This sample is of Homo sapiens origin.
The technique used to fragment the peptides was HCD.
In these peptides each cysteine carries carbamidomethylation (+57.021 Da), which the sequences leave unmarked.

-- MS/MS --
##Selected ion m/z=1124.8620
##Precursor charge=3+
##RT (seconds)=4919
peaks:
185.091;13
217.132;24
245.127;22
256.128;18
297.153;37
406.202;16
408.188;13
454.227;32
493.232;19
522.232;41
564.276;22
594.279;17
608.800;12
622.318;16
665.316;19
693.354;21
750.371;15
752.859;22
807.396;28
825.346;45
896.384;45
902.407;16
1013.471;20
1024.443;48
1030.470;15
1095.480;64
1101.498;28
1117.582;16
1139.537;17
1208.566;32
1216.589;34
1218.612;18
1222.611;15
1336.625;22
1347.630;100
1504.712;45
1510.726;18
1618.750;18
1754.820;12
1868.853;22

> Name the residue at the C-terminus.
That is arginine (R).

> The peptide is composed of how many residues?
The peptide has 35 residues.

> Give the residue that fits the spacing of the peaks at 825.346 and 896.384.
Gap 71.038: alanine (A), residue mass 71.037.

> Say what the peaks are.
185.091 (PS internal); 217.132 (PF-CO internal); 245.127 (PF internal); 297.153 (PAQ internal); 406.202 (y4); 408.188 (PFY internal); 454.227 (b5); 493.232 (y5); 522.232 (PFYN internal); 594.279 (y6); 622.318 (b7); 665.316 (y7); 693.354 (b8); 750.371 (b9); 752.859 (y15²⁺); 807.396 (b10); 825.346 (y8); 896.384 (y9); 1013.471 (y19²⁺); 1024.443 (y10); 1095.480 (y11); 1208.566 (y12); 1216.589 (b15); 1336.625 (y13); 1347.630 (b16); 1504.712 (y15); 1618.750 (y16); 1754.820 (b19); 1868.853 (b20)

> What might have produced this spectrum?
- APGDLPAAGGPPSGAMPFYNPAQLAQACATSGSSR [0.99]